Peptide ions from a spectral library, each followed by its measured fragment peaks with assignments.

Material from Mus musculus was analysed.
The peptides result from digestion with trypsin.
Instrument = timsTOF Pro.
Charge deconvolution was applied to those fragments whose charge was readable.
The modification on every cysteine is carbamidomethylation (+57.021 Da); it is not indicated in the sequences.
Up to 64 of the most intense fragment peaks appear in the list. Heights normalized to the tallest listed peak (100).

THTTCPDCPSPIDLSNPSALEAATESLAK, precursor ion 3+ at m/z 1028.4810
326.17	3	?
418.26	3	y4
423.19	3	b4-18
547.30	2	?
579.21	3	b10(2+)
601.24	8	b5
612.75	2	?
644.23	3	?
684.29	8	b12(2+)
719.38	9	y7
790.43	11	y8
813.32	3	b7
876.37	3	?
882.35	6	?
919.47	17	y9
947.91	3	?
964.00	10	y19(2+)
973.35	15	b8
976.36	2	?
985.77	3	?
995.47	3	?
1026.45	3	b19(2+)
1030.14	7	?
1032.56	13	y10
1056.04	4	y21(2+)
1082.98	6	b20(2+)
1103.59	4	y11
1124.87	2	?
1157.44	12	b10
1191.64	3	?
1233.59	2	y24-17(2+)
1236.48	9	b11-18
1242.10	3	y24(2+)
1242.58	2	?
1254.49	4	b11
1269.10	2	?
1287.68	72	y13
1401.71	23	y14
1464.60	3	b13-18
1467.62	3	?
1482.60	24	b13
1485.61	6	?
1595.68	22	b14
1602.86	3	?
1665.70	8	?
1682.72	17	b15
1769.75	4	?
1778.75	20	b16-18
1796.75	19	b16
2016.86	3	?
2033.87	12	b19-18
2047.03	2	?
2051.86	9	b19
2058.37	4	?
2165.97	3	?
2293.98	4	b21
3039.39	4	?
3045.43	2	?
3047.38	8	?
3051.41	4	?
3066.41	71	?
3079.51	4	?
3083.44	100	precursor
3088.45	4	?
Certainty: 99%